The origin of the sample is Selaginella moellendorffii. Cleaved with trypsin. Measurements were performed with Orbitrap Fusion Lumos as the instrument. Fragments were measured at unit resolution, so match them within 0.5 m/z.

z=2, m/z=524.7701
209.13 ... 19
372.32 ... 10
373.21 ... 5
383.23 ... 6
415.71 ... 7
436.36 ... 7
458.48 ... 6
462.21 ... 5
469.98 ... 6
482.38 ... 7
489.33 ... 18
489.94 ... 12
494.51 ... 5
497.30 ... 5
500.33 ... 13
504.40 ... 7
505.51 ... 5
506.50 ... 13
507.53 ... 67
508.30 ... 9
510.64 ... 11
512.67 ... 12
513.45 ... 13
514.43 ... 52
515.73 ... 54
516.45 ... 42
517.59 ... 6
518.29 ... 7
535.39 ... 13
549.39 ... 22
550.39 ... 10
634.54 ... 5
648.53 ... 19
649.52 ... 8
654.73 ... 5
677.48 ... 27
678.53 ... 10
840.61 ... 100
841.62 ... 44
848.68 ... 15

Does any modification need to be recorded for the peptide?
None.

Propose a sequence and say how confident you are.
AHYQLNFR
Certainty: near certain, 99%

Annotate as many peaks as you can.
840.61 -> y6 | 515.73 -> parent-H2O 2+ | 841.62 -> y6 M+1 | 677.48 -> y5 | 549.39 -> y4 | 209.13 -> b2 | 489.33 -> y7 2+ | 500.33 -> b4 | 550.39 -> y4 M+1 | 372.32 -> b3 | 678.53 -> y5 M+1 | 436.36 -> y3 | 482.38 -> b4-H2O

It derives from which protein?
glycerol-3-phosphate dehydrogenase (SELMODRAFT_428022, D8T1G4), residues 251 to 258; the same sequence is also encoded elsewhere (other genes: 7).

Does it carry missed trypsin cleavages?
No missed sites.

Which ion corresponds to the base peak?
m/z 840.61 is y6: the last 6 residues (YQLNFR), charge 1+.